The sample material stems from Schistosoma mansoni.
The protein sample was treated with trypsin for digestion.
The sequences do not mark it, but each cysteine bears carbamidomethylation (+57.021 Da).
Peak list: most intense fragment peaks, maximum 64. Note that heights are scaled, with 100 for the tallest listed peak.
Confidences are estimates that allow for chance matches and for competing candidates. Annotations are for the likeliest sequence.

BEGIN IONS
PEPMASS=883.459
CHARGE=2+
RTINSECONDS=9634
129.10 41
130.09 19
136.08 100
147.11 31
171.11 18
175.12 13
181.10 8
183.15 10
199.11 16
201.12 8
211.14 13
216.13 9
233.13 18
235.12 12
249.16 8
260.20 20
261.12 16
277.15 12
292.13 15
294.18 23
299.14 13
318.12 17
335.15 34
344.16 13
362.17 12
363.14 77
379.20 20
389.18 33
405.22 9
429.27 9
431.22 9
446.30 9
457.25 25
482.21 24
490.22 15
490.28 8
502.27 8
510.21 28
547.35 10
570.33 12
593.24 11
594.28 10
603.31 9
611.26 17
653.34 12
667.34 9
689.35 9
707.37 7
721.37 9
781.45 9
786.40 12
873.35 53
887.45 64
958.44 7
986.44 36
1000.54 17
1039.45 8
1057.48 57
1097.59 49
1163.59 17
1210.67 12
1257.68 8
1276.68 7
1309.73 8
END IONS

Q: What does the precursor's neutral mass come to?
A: Computed: 1764.903 Da. Method: (m/z − 1.00728) × 2.

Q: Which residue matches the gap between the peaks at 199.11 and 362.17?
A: Between the peaks lies a gap of 163.06, matching tyrosine (Y), for which the residue mass is 163.06.

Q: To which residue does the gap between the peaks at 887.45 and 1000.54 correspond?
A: It works out to 113.09, which fits leucine or isoleucine (L/I) (residue mass 113.08).

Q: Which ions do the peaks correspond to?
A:
- y1 +K, 147.11
- y2 +F, 294.18
- y3 +Y, 457.25
- y4 +I, 570.33
- y6 +SE, 786.40
- y7 +T, 887.45
- y8 +L, 1000.54
- y9 +Y, 1163.59
- y10 +L, 1276.68
- b2 +TP, 199.11
- b3 +Y, 362.17
- b5 +QL, 603.31
- y1-H2O, 129.10
- y1-NH3, 130.09
- y2-NH3, 277.15
- b2-H2O, 181.10
- b3-H2O, 344.16
- a2, 171.11
- int. PYQ, 389.18
- int. LTSE, 431.22
- int. PYQL, 502.27
- Y immonium, 136.08

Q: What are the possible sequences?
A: TPYQLYLTSEIYFK
ID confidence: secure

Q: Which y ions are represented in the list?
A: y1, y2, y3, y4, y6, y7, y8, y9 and y10.

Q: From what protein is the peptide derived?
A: Annexin B22 (Smp_074150, C4QH88), residues 243 to 256 (not unique: other genes encoding it, 1).

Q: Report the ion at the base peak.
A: The peak at m/z 136.08 is Y immonium: the immonium ion of tyrosine.

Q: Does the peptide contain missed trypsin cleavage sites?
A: Missed cleavages: none.